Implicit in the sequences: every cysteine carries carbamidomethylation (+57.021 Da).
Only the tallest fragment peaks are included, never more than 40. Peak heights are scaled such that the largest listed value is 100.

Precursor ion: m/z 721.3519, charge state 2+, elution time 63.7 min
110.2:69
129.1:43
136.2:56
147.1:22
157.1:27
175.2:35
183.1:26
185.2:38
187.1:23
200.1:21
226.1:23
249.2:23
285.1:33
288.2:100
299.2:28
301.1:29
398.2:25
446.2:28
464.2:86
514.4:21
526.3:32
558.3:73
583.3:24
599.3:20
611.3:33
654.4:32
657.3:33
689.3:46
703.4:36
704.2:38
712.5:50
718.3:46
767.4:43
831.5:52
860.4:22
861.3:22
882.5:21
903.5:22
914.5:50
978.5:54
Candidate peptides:
* YYHFIAM(ox)PDLR, secure, 99%
Error: +2.2 ppm | Bonds covered: 7 of 10 | Residues the ladder does not order: M7-D9
Explained peaks: 110.2 imm(H) | 157.1 y1-18 | 175.2 y1 | 288.2 y2 | 299.2 a2 | 398.2 b6^2 | 446.2 b3-18 | 464.2 b3 | 558.3 y9^2 | 583.3 a4 | 611.3 b4 | 712.5 precursor-18^2 | 718.3 y6 | 831.5 y7 | 978.5 y8

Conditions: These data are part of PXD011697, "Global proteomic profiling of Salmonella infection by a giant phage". The sample derives from Salmonella phage SPN3US. Experimental condition: material: cells; medium: M9CA medium with glucose. Protease: trypsin. Instrument = Orbitrap Fusion Lumos. MS2 resolution: low (0.5 m/z tolerance).